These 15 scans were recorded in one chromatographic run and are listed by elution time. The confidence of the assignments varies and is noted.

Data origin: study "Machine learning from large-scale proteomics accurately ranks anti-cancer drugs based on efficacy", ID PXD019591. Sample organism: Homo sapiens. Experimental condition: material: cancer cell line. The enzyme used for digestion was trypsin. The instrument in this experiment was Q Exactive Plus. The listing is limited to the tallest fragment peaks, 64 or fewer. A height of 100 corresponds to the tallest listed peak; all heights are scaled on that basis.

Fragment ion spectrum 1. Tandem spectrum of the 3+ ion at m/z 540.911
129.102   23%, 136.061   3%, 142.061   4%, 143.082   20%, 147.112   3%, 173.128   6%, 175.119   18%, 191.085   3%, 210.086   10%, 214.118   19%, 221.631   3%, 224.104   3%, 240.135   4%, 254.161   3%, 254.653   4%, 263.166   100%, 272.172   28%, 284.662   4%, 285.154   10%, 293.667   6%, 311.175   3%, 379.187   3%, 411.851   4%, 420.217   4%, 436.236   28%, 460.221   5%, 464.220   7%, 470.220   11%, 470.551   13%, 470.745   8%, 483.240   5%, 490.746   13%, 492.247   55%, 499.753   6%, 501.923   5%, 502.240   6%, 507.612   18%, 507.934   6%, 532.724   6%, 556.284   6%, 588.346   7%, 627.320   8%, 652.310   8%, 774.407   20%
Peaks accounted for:
y2: 272.172
y1: 175.119
b3: 285.154
b7: 627.320
y2-H2O: 254.161
Suggested sequence: LGNAGDVC(cam)VPQAS(ph)PR - 90%
Mods: carbamidomethylation on C8 and phosphorylation on S13
Backbone bonds with an ion: 4 of 14
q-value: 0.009

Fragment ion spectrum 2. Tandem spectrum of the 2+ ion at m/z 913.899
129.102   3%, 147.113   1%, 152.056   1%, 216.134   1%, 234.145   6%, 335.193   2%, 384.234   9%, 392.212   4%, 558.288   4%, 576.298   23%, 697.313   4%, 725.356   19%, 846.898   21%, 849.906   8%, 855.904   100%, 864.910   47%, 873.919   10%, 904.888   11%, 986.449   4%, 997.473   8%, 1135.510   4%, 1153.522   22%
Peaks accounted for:
parent-H3PO4++: 864.910
y6: 576.298
b12-H3PO4: 1153.522
b6: 725.356
parent-H2O++: 904.888
b3: 384.234
b10: 997.473
y2: 234.145
y4: 392.212
y6-H2O: 558.288
y1-H2O: 129.102
y3: 335.193
y1: 147.113
y2-H2O: 216.134
Suggested sequence: VQRPEDASGGSS(ph)PSGTSK - 85%
Mods: phosphorylation on S12
Backbone bonds with an ion: 8 of 17

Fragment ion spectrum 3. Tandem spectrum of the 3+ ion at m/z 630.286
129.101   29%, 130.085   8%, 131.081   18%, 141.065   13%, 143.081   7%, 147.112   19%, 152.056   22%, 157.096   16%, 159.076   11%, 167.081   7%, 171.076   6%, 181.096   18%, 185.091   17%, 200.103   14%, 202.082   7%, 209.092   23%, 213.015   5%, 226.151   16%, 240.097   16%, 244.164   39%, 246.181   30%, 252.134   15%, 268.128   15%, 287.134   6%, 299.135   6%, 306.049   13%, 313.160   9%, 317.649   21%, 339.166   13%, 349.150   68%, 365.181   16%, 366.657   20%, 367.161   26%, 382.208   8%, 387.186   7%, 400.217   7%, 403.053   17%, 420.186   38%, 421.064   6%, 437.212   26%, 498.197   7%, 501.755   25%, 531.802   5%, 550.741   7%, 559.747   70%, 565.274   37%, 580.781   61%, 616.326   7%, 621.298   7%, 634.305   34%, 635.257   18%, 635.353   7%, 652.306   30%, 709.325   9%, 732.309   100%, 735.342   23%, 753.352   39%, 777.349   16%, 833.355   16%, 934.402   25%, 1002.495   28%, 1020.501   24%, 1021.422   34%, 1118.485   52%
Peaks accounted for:
y6: 732.309
y10++: 559.747
y10: 1118.485
y2: 244.164
b8-H2O: 753.352
b6-H2O: 565.274
y9: 1021.422
b7-H2O: 652.306
y1-H2O: 129.101
b4-NH3: 367.161
b5-H2O: 437.212
y8: 934.402
y10-H3PO4: 1020.501
b2-NH3: 209.092
y6++: 366.657
y1: 147.112
y5: 635.257
internal-AS-CO: 131.081
internal-PS: 185.091
y7: 833.355
y3-H3PO4++: 157.096
internal-AQ: 200.103
internal-AS-H2O: 141.065
internal-AS: 159.076
y1-NH3: 130.085
internal-PSTTPH: 621.298
internal-PS-H2O: 167.081
y4-H3PO4: 400.217
y4: 498.197
internal-TPST: 387.186
y10-H2O++: 550.741
internal-SAQ: 287.134
Suggested sequence: QPASAQSTPSTTPHSS(ph)PK - 80% or QPASAQSTPSTTPHS(ph)SPK - 15%
Same sequence; the site is what is uncertain.

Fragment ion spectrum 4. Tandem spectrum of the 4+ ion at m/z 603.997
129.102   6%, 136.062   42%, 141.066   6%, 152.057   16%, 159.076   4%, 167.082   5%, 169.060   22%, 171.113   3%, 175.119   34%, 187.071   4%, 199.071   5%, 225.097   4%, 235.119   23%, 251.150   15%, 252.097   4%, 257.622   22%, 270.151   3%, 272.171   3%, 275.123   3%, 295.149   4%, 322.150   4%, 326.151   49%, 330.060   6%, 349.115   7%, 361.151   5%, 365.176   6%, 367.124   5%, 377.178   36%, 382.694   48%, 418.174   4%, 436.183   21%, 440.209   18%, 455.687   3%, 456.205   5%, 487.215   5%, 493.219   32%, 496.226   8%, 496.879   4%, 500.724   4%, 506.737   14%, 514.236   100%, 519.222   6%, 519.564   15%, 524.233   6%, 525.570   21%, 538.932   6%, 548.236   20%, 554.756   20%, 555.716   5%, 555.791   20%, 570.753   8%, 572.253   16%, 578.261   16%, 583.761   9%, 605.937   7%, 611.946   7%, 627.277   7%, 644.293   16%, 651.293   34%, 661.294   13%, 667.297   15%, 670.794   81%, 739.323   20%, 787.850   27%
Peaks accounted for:
y4: 514.236
y12++: 670.794
y5++: 326.151
y6++: 382.694
y3: 377.178
y5: 651.293
y1: 175.119
y13+++: 493.219
y14++: 787.850
internal-PH: 235.119
b2-H2O: 169.060
y4++: 257.622
y14+++: 525.570
y13++: 739.323
y7++: 440.209
y18+++: 644.293
y16+++: 578.261
internal-LH: 251.150
y10++: 583.761
y4-H2O: 496.226
y17+++: 611.946
y11++: 627.277
b2: 187.071
internal-SPH: 322.150
internal-HS: 225.097
a2: 159.076
internal-HH: 275.123
Suggested sequence: EGES(ph)PTASPHSSATDDLHHSDR - 75% or EGESPTAS(ph)PHSSATDDLHHSDR - 15% or EGESPT(ph)ASPHSSATDDLHHSDR - 10%
Same sequence; the site is what is uncertain.

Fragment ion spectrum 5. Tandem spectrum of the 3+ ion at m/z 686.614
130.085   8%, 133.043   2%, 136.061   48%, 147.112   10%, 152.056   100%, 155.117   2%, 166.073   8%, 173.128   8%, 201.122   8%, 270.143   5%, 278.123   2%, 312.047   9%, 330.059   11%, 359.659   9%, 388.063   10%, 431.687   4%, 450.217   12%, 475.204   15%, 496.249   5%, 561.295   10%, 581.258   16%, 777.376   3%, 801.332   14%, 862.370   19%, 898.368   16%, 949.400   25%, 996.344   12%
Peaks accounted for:
y9: 949.400
y8: 862.370
b9-H3PO4: 898.368
y5: 581.258
y9++: 475.204
y15-H3PO4++: 801.332
b9: 996.344
y4: 450.217
y1: 147.112
y6++: 359.659
y1-NH3: 130.085
b2: 201.122
a2: 173.128
b3-H2O: 270.143
b5: 496.249
y8++: 431.687
Suggested sequence: LSSAHS(ph)MSDLSGSHMSSEK - 55% or LSSAHSMS(ph)DLSGSHMSSEK - 40%
Same sequence; the site is what is uncertain.

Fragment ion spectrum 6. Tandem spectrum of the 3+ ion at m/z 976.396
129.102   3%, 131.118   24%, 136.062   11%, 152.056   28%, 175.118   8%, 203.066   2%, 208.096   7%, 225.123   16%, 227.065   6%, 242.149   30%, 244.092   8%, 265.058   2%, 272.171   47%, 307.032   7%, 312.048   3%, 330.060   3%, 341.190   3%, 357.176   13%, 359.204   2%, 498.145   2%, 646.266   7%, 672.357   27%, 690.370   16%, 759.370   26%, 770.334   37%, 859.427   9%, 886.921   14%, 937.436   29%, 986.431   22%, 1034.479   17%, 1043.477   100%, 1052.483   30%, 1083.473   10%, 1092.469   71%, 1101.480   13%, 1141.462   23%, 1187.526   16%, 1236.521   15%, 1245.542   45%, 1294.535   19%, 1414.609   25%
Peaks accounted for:
y20-H3PO4++: 1092.469
y2: 272.171
y6: 770.334
b2: 242.149
y6-H3PO4: 672.357
y20++: 1141.462
y18-H3PO4++: 986.431
y24-H3PO4++: 1294.535
b2-NH3: 225.123
b3: 357.176
y1: 175.118
internal-QD: 244.092
b6: 646.266
y3-H3PO4: 341.190
internal-DS: 203.066
internal-S(ph)P: 265.058
Suggested sequence: LQDSSDPDTGSEEEGSSRLS(ph)PPHS(ph)PR - 40% or LQDSSDPDTGS(ph)EEEGSSRLSPPHS(ph)PR - 15% or LQDSSDPDT(ph)GSEEEGSSRLSPPHS(ph)PR - 15% or LQDSSDPDTGSEEEGSS(ph)RLSPPHS(ph)PR - 5%
Same sequence; the site is what is uncertain.

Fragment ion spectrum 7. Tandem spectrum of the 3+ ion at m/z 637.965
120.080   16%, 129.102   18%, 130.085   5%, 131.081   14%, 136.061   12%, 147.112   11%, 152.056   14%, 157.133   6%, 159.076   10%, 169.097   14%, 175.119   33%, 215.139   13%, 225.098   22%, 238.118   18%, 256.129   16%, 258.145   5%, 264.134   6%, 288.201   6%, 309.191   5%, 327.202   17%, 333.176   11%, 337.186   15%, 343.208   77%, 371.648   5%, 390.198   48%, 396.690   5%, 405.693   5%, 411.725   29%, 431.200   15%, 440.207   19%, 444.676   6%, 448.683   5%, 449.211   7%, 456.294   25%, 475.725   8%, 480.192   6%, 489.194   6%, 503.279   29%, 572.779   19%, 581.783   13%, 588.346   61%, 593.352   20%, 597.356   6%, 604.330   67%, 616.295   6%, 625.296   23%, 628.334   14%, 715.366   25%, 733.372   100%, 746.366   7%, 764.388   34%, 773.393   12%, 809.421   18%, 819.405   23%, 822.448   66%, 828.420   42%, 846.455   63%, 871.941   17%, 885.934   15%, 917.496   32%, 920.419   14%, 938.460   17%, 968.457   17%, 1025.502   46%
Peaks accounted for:
y7: 733.372
y6: 604.330
y8: 846.455
y4: 390.198
y16-H3PO4++: 828.420
y15-H3PO4++: 764.388
y9: 917.496
y5: 503.279
y7-H2O: 715.366
y1-H2O: 129.102
y17-H3PO4++: 871.941
b10-H3PO4: 968.457
a2: 131.081
internal-TL: 215.139
y3: 333.176
y1: 147.112
b2: 159.076
b9-H3PO4++: 449.211
b9-H2O++: 489.194
b8-H3PO4++: 405.693
y1-NH3: 130.085
y2-H2O: 258.145
Suggested sequence: ASQSRPNS(ph)SALETLGGEK - 55% or ASQS(ph)RPNSSALETLGGEK - 40%
Same sequence; the site is what is uncertain.

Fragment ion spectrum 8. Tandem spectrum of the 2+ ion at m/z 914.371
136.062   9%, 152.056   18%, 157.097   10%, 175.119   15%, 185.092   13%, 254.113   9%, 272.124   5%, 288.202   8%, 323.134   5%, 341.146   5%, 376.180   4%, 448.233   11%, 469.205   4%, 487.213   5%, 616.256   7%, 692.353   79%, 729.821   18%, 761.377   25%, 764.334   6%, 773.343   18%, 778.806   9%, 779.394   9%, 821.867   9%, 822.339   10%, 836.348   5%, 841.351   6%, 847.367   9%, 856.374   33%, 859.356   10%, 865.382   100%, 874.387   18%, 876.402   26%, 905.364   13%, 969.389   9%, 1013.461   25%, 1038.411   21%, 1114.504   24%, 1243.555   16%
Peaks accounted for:
parent-H3PO4++: 865.382
y5: 692.353
y7-H3PO4: 876.402
y8-H3PO4: 1013.461
y6-H3PO4: 761.377
y9-H3PO4: 1114.504
b10-H3PO4: 1038.411
y12-H3PO4++: 729.821
y13-H3PO4++: 773.343
y10-H3PO4: 1243.555
y1: 175.119
parent-H2O++: 905.364
b2: 185.092
y3: 448.233
a2: 157.097
y6: 859.356
b9: 969.389
y12++: 778.806
b3-H2O: 254.113
y14-H3PO4++: 821.867
y2: 288.202
b6: 616.256
b8-H2O: 836.348
b3: 272.124
b5: 487.213
b4-H2O: 341.146
b5-H2O: 469.205
Suggested sequence: SPSSQETHDS(ph)PFC(cam)LR - 99%
Mods: phosphorylation on S10 and carbamidomethylation on C13
Backbone bonds with an ion: 9 of 14
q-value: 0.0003

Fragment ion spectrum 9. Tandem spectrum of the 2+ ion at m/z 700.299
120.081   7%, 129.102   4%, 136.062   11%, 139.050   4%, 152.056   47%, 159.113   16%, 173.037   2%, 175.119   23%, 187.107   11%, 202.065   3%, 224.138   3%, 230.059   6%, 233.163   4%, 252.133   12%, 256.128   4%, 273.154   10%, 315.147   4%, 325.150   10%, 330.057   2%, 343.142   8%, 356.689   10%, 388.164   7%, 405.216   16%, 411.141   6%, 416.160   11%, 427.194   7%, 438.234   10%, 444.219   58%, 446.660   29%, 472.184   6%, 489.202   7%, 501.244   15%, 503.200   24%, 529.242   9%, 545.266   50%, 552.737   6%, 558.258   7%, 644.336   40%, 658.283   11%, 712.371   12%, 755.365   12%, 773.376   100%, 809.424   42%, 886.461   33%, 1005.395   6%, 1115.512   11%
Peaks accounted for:
y7: 773.376
y4: 444.219
y5: 545.266
y6: 644.336
y8: 886.461
y1: 175.119
a2: 159.113
y7-H2O: 755.365
b4-H3PO4: 416.160
b2: 187.107
y10-H3PO4: 1115.512
b6-H3PO4: 658.283
b5-H3PO4: 529.242
y10-H3PO4++: 558.258
y4-NH3: 427.194
b3-H3PO4: 256.128
Suggested sequence: SVS(ph)C(cam)IEVTPGDR - 99%
Mods: phosphorylation on S3 and carbamidomethylation on C4
Backbone bonds with an ion: 7 of 11
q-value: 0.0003

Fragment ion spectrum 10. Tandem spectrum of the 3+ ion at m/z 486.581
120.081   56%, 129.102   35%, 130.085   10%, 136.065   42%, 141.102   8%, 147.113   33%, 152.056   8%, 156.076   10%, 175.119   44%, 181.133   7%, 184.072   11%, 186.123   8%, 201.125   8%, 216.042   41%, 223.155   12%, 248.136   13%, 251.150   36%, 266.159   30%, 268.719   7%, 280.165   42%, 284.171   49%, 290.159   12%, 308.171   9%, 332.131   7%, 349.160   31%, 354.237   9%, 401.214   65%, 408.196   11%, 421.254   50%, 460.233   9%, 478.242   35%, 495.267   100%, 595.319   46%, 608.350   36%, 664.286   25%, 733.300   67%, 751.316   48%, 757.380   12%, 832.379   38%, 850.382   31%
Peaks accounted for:
y4: 495.267
b6-H2O: 733.300
b4: 421.254
y2: 284.171
b6: 751.316
Y(ph) immonium: 216.042
b7-H2O: 832.379
b2: 251.150
y5: 608.350
y1-H2O: 129.102
y4-NH3: 478.242
y1: 147.113
internal-PNH: 349.160
b7: 850.382
y2-H2O: 266.159
b5: 664.286
y4++: 248.136
b3-H2O: 290.159
a2: 223.155
y1-NH3: 130.085
b3: 308.171
Suggested sequence: HLGIY(ph)SVLPNHK - 99%
Mods: phosphorylation on Y5
Backbone bonds with an ion: 9 of 11
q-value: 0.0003

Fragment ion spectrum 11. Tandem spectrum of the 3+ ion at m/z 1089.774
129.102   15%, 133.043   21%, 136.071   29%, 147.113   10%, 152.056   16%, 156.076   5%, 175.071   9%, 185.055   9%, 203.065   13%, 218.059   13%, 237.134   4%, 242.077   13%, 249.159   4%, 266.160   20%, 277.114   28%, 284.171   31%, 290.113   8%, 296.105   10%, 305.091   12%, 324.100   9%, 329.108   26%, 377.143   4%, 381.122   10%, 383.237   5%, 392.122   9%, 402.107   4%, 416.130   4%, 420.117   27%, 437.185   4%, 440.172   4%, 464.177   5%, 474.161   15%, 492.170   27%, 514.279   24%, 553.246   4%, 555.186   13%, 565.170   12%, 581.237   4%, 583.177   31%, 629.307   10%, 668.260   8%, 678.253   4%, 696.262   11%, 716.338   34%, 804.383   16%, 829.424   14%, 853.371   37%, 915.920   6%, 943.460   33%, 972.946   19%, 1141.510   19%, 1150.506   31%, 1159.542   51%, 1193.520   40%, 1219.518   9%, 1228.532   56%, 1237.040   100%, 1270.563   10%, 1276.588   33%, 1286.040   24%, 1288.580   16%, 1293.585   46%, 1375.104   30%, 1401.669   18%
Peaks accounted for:
y10: 1159.542
y6: 716.338
y8: 943.460
y21-H3PO4++: 1150.506
y2: 284.171
b5: 583.177
b4: 420.117
y4: 514.279
C(cam) immonium: 133.043
y2-H2O: 266.160
y10-H2O: 1141.510
y17++: 972.946
y12: 1401.669
y11: 1288.580
y1-H2O: 129.102
y7: 829.424
b3-H2O: 242.077
a5: 555.186
b2: 203.065
internal-SGC(cam): 305.091
b5-H2O: 565.170
b6: 696.262
y5: 629.307
internal-GC(cam)Y: 381.122
y1: 147.113
y11-H2O: 1270.563
a4: 392.122
a2: 175.071
b2-H2O: 185.055
y16++: 915.920
y3: 383.237
b4-H2O: 402.107
b6-H2O: 678.253
internal-C(cam)YI: 437.185
Suggested sequence: DSGC(cam)YISSGNS(ph)DNGKEDLESENLSDMVHK - 70% or DSGC(cam)YIS(ph)SGNSDNGKEDLESENLSDMVHK - 15% or DSGC(cam)YISS(ph)GNSDNGKEDLESENLSDMVHK - 10%
Same sequence; the site is what is uncertain.

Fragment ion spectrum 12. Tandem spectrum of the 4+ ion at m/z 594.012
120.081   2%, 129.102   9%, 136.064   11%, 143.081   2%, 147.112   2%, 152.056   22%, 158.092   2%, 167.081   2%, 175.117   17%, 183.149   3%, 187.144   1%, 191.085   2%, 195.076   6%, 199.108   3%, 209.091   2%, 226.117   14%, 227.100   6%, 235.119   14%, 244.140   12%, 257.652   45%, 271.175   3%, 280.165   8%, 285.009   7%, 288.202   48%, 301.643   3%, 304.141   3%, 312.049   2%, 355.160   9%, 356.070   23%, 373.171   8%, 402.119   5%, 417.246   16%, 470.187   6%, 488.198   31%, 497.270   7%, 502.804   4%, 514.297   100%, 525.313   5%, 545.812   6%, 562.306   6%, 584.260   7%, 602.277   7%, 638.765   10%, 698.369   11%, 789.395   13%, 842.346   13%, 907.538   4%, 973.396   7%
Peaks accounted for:
y4: 514.297
y2: 288.202
y4++: 257.652
b4: 488.198
y1: 175.117
y3: 417.246
b2-H2O: 226.117
internal-PH: 235.119
b7: 842.346
y7: 789.395
b11-H3PO4++: 638.765
b3-H2O: 355.160
b3: 373.171
b8: 973.396
y4-NH3: 497.270
b2-NH3: 227.100
b4-H2O: 470.187
internal-PHS(ph): 402.119
y2-NH3: 271.175
y1-NH3: 158.092
Suggested sequence: DKEDPQEMPHS(ph)PLGSMPEIR - 99%
Mods: phosphorylation on S11
Backbone bonds with an ion: 9 of 19
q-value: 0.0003

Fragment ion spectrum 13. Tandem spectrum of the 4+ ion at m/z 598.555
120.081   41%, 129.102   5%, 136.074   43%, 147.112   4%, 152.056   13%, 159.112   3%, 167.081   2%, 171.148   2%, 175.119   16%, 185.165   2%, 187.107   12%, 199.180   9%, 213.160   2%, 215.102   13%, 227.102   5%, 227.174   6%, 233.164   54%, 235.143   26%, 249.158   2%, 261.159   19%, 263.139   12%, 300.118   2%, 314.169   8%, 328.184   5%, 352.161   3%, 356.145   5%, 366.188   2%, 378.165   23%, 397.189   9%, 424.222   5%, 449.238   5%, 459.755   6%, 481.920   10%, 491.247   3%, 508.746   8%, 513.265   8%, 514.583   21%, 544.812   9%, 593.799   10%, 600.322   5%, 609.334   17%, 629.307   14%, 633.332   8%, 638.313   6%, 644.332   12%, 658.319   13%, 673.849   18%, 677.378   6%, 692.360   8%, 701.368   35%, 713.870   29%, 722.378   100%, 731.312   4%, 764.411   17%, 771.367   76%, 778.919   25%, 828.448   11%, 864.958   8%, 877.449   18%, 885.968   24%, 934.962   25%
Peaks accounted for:
y13-H3PO4++: 722.378
y13++: 771.367
a2: 233.164
Y immonium: 136.074
F immonium: 120.081
internal-YV-CO: 235.143
y14-H3PO4++: 778.919
y16++: 934.962
y16-H3PO4++: 885.968
internal-YVD: 378.165
y13+++: 514.583
b2: 261.159
y12-H3PO4++: 673.849
y15++: 877.449
y11-H3PO4++: 609.334
y1: 175.119
y11++: 658.319
internal-VD: 215.102
internal-VD-CO: 187.107
internal-YV: 263.139
y15-H3PO4++: 828.448
y10++: 593.799
y10-H3PO4++: 544.812
internal-VDV: 314.169
y8++: 508.746
y8-H3PO4++: 459.755
b5: 638.313
internal-PE: 227.102
b3: 424.222
internal-DVL: 328.184
internal-PEE: 356.145
internal-IYVD: 491.247
internal-VL-CO: 185.165
internal-VL: 213.160
Suggested sequence: FIYVDVLPEEAVGHARPS(ph)RR - 99%
Mods: phosphorylation on S18
Backbone bonds with an ion: 9 of 19
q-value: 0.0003

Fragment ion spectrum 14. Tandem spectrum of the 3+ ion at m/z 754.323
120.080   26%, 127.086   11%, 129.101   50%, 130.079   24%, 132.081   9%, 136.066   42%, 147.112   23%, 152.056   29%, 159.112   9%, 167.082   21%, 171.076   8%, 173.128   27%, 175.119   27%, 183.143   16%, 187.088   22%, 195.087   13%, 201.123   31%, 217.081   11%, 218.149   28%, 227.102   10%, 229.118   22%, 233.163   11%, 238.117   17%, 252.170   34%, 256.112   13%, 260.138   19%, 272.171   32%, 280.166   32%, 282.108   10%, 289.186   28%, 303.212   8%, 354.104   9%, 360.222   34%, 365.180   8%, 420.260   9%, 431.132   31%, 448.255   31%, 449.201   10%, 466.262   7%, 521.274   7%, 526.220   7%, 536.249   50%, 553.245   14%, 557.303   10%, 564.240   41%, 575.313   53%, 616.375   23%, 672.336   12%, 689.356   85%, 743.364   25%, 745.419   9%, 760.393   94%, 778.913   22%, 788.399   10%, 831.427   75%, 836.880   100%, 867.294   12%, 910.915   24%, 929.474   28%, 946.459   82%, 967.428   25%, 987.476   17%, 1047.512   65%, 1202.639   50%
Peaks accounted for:
y8: 760.393
y7: 689.356
y10: 946.459
y9: 831.427
y11: 1047.512
y6: 575.313
y1-H2O: 129.101
a5: 536.249
b5: 564.240
y4: 360.222
y2-NH3: 201.123
y2: 218.149
y3: 289.186
y8-NH3: 743.364
y1: 147.112
internal-TD: 217.081
y6-H2O: 557.303
a2: 159.112
b3: 354.104
b5-H3PO4: 466.262
Suggested sequence: VSS(ph)PLPS(ph)PSAMTDAANSQAAAK - 50% or VSS(ph)PLPSPS(ph)AMTDAANSQAAAK - 25% or VS(ph)SPLPS(ph)PSAMTDAANSQAAAK - 15% or VS(ph)SPLPSPS(ph)AMTDAANSQAAAK - 5%
Same sequence; the site is what is uncertain.

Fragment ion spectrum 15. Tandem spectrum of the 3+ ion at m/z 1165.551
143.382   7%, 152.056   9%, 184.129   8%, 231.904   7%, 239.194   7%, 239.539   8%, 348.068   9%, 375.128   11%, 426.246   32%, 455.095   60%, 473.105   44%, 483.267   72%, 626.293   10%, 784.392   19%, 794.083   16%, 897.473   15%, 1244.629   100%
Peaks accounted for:
y12: 1244.629
y5: 483.267
y4: 426.246
y8: 784.392
y9: 897.473
Suggested sequence: ILHTLLAS(ph)GEDALDFTQESEPSYISDVGPPGR - 20% or ILHTLLASGEDALDFTQES(ph)EPSYISDVGPPGR - 15% or ILHT(ph)LLASGEDALDFTQESEPSYISDVGPPGR - 15% or ILHTLLASGEDALDFT(ph)QESEPSYISDVGPPGR - 5%
Same sequence; the site is what is uncertain.